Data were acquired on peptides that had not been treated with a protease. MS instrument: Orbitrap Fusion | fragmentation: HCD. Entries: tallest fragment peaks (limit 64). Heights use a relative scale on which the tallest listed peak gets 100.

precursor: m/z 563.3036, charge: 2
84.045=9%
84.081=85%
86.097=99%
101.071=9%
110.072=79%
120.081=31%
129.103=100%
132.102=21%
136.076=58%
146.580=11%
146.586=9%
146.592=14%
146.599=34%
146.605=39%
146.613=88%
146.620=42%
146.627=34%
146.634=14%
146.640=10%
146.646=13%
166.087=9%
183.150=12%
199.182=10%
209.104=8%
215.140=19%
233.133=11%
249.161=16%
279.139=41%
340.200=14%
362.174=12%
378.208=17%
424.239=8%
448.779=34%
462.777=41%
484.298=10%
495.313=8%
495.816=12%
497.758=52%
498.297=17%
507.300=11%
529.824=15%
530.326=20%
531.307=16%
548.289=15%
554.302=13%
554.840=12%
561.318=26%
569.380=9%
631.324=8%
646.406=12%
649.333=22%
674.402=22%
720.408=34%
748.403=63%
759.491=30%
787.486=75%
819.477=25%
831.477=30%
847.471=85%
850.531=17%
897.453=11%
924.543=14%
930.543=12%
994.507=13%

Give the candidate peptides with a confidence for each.
RVYETVVM[Oxidation]L
Posterior probability: 99%
Other candidates: none

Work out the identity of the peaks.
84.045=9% [E-H2O immonium]
84.081=85% [n/a]
86.097=99% [L/I immonium]
101.071=9% [n/a]
110.072=79% [n/a]
120.081=31% [n/a]
129.103=100% [n/a]
132.102=21% [y1]
136.076=58% [Y immonium]
146.580=11% [n/a]
146.586=9% [n/a]
146.592=14% [n/a]
146.599=34% [n/a]
146.605=39% [n/a]
146.613=88% [n/a]
146.620=42% [n/a]
146.627=34% [n/a]
146.634=14% [n/a]
146.640=10% [n/a]
146.646=13% [n/a]
166.087=9% [n/a]
183.150=12% [n/a]
199.182=10% [n/a]
209.104=8% [n/a]
215.140=19% [y2-CH4SO]
233.133=11% [n/a]
249.161=16% [n/a]
279.139=41% [y2]
340.200=14% [n/a]
362.174=12% [n/a]
378.208=17% [y3]
424.239=8% [b7^2]
448.779=34% [n/a]
462.777=41% [n/a]
484.298=10% [n/a]
495.313=8% [n/a]
495.816=12% [n/a]
497.758=52% [b8^2]
498.297=17% [n/a]
507.300=11% [n/a]
529.824=15% [n/a]
530.326=20% [n/a]
531.307=16% [precursor-CH4SO^2]
548.289=15% [b4]
554.302=13% [precursor-H2O^2]
554.840=12% [n/a]
561.318=26% [n/a]
569.380=9% [n/a]
631.324=8% [b5-H2O]
646.406=12% [n/a]
649.333=22% [b5]
674.402=22% [n/a]
720.408=34% [a6]
748.403=63% [b6]
759.491=30% [n/a]
787.486=75% [n/a]
819.477=25% [a7]
831.477=30% [n/a]
847.471=85% [b7]
850.531=17% [n/a]
897.453=11% [n/a]
924.543=14% [n/a]
930.543=12% [n/a]
994.507=13% [b8]
Another precursor seems to contribute: YIQRLLHAL (2+, m/z 563.84): 340.200 y3 | 561.318 b4 | 674.402 b5 | 787.486 b6 | 850.531 y7 | 924.543 b7